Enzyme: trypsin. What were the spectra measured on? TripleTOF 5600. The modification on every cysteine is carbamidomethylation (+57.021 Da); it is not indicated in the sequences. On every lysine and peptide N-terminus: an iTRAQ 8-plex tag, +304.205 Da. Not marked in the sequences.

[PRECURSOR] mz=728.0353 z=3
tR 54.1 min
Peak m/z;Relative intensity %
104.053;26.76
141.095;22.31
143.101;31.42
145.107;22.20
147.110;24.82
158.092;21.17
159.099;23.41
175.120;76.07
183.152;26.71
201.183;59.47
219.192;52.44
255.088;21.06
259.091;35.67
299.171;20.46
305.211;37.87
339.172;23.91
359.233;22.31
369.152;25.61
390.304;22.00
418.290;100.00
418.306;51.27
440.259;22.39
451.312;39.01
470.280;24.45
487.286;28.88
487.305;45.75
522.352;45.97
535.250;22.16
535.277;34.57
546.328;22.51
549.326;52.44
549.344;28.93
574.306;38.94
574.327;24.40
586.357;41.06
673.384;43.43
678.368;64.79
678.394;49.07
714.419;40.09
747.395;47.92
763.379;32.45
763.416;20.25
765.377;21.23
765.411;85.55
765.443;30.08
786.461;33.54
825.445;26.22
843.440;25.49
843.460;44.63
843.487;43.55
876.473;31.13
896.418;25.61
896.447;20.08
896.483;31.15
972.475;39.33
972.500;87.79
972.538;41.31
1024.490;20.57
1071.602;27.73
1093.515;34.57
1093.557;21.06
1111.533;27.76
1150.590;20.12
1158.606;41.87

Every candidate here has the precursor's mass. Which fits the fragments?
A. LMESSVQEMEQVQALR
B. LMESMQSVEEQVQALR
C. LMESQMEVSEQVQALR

B, that is, LMESMQSVEEQVQALR. Matched b and y ions stand at 9 for A, 13 for B and 10 for C.

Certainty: 0.99
Fragment ions: 104.053 = Imm-M, 158.092 = y1-NH3, 175.120 = y1, 299.171 = int. VQA, 305.211 = whole tag, 359.233 = y3, 390.304 = a1, 418.290 = b1, 470.280 = y4-NH3, 487.305 = y4, 549.344 = b2, 586.357 = y5, 678.368 = b3, 714.419 = y6, 747.395 = b4-H2O, 765.411 = b4, 825.445 = y7-H2O, 843.460 = y7, 896.447 = b5, 972.500 = y8, 1024.490 = b6, 1093.515 = b7-H2O, 1111.533 = b7, 1158.606 = y10